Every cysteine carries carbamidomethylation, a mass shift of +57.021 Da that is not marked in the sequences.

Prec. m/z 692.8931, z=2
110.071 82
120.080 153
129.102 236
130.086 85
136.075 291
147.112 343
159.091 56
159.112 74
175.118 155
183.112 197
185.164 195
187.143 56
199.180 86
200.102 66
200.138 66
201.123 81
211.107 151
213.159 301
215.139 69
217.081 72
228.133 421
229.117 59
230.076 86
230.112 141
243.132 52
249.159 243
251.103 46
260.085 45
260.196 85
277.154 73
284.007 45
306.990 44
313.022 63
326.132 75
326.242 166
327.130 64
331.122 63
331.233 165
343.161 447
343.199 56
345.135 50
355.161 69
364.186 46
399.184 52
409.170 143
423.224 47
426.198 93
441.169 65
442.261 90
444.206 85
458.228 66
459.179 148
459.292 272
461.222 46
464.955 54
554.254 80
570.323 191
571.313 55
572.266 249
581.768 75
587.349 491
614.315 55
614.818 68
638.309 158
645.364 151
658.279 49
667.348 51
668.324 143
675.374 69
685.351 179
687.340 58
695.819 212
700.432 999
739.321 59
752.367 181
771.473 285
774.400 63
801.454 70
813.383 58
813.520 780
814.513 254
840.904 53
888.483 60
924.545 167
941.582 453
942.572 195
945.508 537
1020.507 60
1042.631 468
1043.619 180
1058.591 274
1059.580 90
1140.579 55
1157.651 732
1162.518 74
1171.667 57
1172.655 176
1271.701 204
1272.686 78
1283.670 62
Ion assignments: 147.112 [y1 +K], 260.196 [y2 +L], 331.233 [y3 +A], 459.292 [y4 +Q], 587.349 [y5 +Q], 700.432 [y6 +L], 813.520 [y7 +I], 941.582 [y8 +Q], 1042.631 [y9 +T], 1157.651 [y10 +D], 1271.701 [y11 +N], 228.133 [b2 +IN], 343.161 [b3 +D], 444.206 [b4 +T], 572.266 [b5 +Q], 685.351 [b6 +I], 129.102 [y1-H2O], 130.086 [y1-NH3], 442.261 [y4-NH3], 570.323 [y5-NH3], 924.545 [y8-NH3], 211.107 [b2-NH3], 326.132 [b3-NH3], 426.198 [b4-H2O], 554.254 [b5-H2O], 667.348 [b6-H2O], 668.324 [b6-NH3], 200.138 [a2], 200.102 [internal QA], 217.081 [internal DT], 230.076 [internal ND], 230.112 [internal TQ], 331.122 [internal NDT], 343.199 [internal TQI], 459.179 [internal NDTQ]
Interpretation: INDTQILQQALK
Confidence: 99%
Mods: none; Precursor mass error: -0.4 ppm; Backbone bonds with an ion: 11 of 11; Order taken from the database: none

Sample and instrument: Taxonomy: Homo sapiens. Peptides were fragmented with HCD.